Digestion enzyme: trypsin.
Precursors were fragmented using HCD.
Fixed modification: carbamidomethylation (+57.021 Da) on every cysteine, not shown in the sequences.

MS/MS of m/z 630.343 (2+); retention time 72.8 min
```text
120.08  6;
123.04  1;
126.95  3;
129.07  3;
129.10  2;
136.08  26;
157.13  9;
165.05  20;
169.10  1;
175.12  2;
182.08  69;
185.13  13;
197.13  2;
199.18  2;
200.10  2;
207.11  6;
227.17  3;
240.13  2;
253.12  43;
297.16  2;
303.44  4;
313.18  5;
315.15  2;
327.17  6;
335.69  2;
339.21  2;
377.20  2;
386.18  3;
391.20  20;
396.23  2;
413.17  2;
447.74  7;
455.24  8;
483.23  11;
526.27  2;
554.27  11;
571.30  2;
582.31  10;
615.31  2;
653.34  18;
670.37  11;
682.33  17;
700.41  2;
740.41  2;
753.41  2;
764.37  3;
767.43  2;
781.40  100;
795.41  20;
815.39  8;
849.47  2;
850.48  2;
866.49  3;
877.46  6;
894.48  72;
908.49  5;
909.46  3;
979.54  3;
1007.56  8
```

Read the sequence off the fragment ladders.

A precursor at m/z 630.343 with charge 2+ means a neutral mass of 1258.671 Da.

b series, read from the N-terminus, starting from a proton (1.007):
b2 197.13: +196.12 = a mass that would fit P + V
b4 339.21: +142.08 = possibly A + A
b5 396.23: +57.02 = G
b6 582.31: +186.08 = W
b7 653.34: +71.03 = A
b8 781.40: +128.06 = Q
b9 894.48: +113.08 = L/I
b10 1007.56: +113.08 = L/I
Gap between the last b ion and the whole peptide (MH+, less water): 234.11 = a mass that would fit A + Y, or F + S, or H + P

What the steps support is {196.12}{142.08}GWAQLL{234.11}; they leave the rest open. I and L are not distinguished.

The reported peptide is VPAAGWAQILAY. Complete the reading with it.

- VP: calculated 196.121, observed 196.12
- AA: calculated 142.074, observed 142.08
- AY: calculated 234.100, observed 234.11
Peptide mass: 1258.671 Da (calculated).

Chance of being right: 99%
Peaks accounted for: {"y1 +Y": 182.08, "y2 +A": 253.12, "b2 +VP": 197.13, "b4 +AA": 339.21, "b5 +G": 396.23, "b6 +W": 582.31, "b7 +A": 653.34, "b8 +Q": 781.40, "b9 +I": 894.48, "b10 +L": 1007.56, "b8-NH3": 764.37, "b9-NH3": 877.46, "a9": 866.49, "int. AG": 129.07, "int. LA-CO": 157.13, "int. PA": 169.10, "int. LA": 185.13, "int. IL-CO": 199.18, "int. AQ": 200.10, "int. IL": 227.17, "int. PAA": 240.13, "int. PAAG": 297.16, "int. AGW": 315.15, "int. WAQ": 386.18, "int. PAAGW": 483.23, "Imm-Y": 136.08}